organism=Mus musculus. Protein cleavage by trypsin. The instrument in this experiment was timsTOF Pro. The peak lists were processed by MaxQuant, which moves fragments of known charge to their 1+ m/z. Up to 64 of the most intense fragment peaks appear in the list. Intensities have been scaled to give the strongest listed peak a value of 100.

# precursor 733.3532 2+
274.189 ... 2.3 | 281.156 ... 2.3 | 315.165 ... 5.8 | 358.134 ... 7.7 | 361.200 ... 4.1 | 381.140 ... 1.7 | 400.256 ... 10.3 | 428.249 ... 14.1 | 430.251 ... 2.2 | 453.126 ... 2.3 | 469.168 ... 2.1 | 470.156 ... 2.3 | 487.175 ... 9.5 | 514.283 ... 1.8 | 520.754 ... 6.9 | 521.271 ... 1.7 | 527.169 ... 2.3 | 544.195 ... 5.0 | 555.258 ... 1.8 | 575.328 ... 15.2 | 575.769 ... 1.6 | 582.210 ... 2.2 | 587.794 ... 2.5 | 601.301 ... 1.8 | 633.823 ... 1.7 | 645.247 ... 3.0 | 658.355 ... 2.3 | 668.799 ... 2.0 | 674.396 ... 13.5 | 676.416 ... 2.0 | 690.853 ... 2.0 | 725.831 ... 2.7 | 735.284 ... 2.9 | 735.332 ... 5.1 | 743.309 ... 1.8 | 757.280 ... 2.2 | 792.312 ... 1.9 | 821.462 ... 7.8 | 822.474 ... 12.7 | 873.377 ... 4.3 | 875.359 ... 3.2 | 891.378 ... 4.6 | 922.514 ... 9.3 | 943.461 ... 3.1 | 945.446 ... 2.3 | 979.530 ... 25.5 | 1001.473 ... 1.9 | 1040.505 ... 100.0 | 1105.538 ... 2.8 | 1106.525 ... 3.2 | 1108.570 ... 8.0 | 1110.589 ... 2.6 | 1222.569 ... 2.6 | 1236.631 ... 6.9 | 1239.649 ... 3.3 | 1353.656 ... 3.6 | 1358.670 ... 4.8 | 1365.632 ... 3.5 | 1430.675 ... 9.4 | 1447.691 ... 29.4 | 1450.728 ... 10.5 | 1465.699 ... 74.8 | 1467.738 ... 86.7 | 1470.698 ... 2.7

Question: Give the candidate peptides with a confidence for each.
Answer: DNQEGTFVK(hib)WR (90%)

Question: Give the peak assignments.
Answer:
m/z 361.200: y2
m/z 575.328: y3
m/z 674.396: y4
m/z 821.462: y5
m/z 922.514: y6
m/z 979.530: y7
m/z 1108.570: y8
m/z 1236.631: y9
m/z 358.134: b3
m/z 487.175: b4
m/z 544.195: b5
m/z 645.247: b6
m/z 792.312: b7
m/z 891.378: b8
m/z 469.168: b4-H2O
m/z 470.156: b4-NH3
m/z 527.169: b5-NH3
m/z 873.377: b8-H2O
m/z 1465.699: parent

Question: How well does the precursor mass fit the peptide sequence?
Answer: The expected m/z is 733.3571, making the error -5.4 ppm.

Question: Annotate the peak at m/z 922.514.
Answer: The ion y6 gives the peak at m/z 922.514; it corresponds to the last 6 residues (TFVKWR), charge 1+.

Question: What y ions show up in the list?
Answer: y2, y3, y4, y5, y6, y7, y8 and y9.